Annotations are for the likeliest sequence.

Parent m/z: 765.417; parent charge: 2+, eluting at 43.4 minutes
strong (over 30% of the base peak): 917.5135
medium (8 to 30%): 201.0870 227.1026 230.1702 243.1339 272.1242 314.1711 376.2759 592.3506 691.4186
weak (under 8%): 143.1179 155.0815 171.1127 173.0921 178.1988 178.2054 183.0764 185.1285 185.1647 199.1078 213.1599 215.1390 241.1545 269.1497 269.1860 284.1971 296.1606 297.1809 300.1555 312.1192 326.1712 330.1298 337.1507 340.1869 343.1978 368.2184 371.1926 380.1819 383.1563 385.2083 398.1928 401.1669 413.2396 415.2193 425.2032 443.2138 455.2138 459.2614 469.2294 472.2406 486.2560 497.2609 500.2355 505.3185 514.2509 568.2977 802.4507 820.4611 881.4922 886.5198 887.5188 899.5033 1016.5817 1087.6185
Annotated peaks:
internal-AV-CO: 143.1179
internal-AV: 171.1127
internal-EA-CO: 173.0921
internal-EA-H2O: 183.0764
internal-PE-CO: 199.1078
internal-EA: 201.0870
a2: 215.1390
internal-PE: 227.1026
cleaved tag: 230.1702
b2: 243.1339
internal-AEA: 272.1242
b3-H2O: 296.1606
internal-EAV: 300.1555
internal-EAE-H2O: 312.1192
b3: 314.1711
internal-VPE: 326.1712
internal-EAE: 330.1298
internal-AEAV: 371.1926
y1: 376.2759
internal-EAEA: 401.1669
a4: 415.2193
b4-H2O: 425.2032
b4: 443.2138
y6(2+): 459.2614
a5: 486.2560
y2: 505.3185
b5: 514.2509
y3: 592.3506
y4: 691.4186
y5-H2O: 802.4507
y5: 820.4611
y6-H2O: 899.5033
y6: 917.5135
y7: 1016.5817
y8: 1087.6185
Best match: LEAEAVPEVSEK[TMT6plex] - near certain
Chemical formula: C64[13C]4H113N14[15N]O24 | Theoretical neutral mass: 1528.8187 Da | Backbone bonds with an ion: 10 of 11 | Order not fixed by the main ion series: L1-E2

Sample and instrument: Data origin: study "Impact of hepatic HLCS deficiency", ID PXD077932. Taxonomy: Mus musculus. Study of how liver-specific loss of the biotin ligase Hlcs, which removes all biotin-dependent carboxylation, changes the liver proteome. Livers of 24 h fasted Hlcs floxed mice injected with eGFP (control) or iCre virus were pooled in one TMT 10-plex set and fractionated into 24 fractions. The sample: run type: fraction series; material: liver; genotype: Hlcs floxed; time: 24 h fasted; tmt mix: eGFP-injected control and iCre-injected Hlcs liver knockout; fraction: 13. Peptides were generated by digestion with trypsin. Note that the data were acquired on Orbitrap Fusion Lumos with HCD fragmentation.